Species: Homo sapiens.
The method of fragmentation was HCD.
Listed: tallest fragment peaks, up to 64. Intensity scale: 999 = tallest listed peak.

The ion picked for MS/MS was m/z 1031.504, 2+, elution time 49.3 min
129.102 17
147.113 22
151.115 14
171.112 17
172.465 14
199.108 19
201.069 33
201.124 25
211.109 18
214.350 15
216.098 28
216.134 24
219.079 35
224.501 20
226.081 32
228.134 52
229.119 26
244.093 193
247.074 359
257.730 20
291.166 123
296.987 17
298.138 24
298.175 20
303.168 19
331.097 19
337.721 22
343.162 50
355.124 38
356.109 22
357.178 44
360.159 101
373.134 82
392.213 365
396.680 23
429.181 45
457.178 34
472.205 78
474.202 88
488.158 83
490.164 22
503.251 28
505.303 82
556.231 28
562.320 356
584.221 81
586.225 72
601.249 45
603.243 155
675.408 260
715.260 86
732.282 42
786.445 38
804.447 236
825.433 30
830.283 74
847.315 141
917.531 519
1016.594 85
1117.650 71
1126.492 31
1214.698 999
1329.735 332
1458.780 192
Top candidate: MDLNEEDPTVLELGITGSK picked at isotope +1, 90%
Formula: C87H145N21O34S | Monoisotopic mass: 2059.9984 Da | Bond coverage: 16 of 18 | Protein match: Serum paraoxonase/arylesterase 1 (PON1, P27169) | Position in protein: 88-106 | Species: Homo sapiens | Neutral mass: 2060.993 Da (M+1 peak) | Order not fixed by the main ion series: M1-D2, G17-S18
Peak labels:
| m/z | ion |
|---|---|
| 147.113 | y1 |
| 291.166 | y3 |
| 392.213 | y4 |
| 505.303 | y5 |
| 562.320 | y6 |
| 675.408 | y7 |
| 804.447 | y8 |
| 917.531 | y9 |
| 1016.594 | y10 |
| 1117.650 | y11 |
| 1214.698 | y12 |
| 1329.735 | y13 |
| 1458.780 | y14 |
| 247.074 | b2 |
| 360.159 | b3 |
| 474.202 | b4 |
| 603.243 | b5 |
| 732.282 | b6 |
| 847.315 | b7 |
| 129.102 | y1-18 |
| 216.134 | y2-18 |
| 786.445 | y8-18 |
| 457.178 | b4-17 |
| 586.225 | b5-17 |
| 715.260 | b6-17 |
| 830.283 | b7-17 |
| 219.079 | a2 |
| 171.112 | LG internal |
| 199.108 | PT internal |
| 201.124 | TV internal |
| 216.098 | NE-28 internal |
| 226.081 | NE-18 internal |
| 228.134 | LN internal |
| 229.119 | DL internal |
| 244.093 | NE internal |
| 298.175 | PTV internal |
| 343.162 | DLN internal |
| 355.124 | NEE-18 internal |
| 357.178 | LNE internal |
| 373.134 | NEE internal |
| 472.205 | DLNE internal |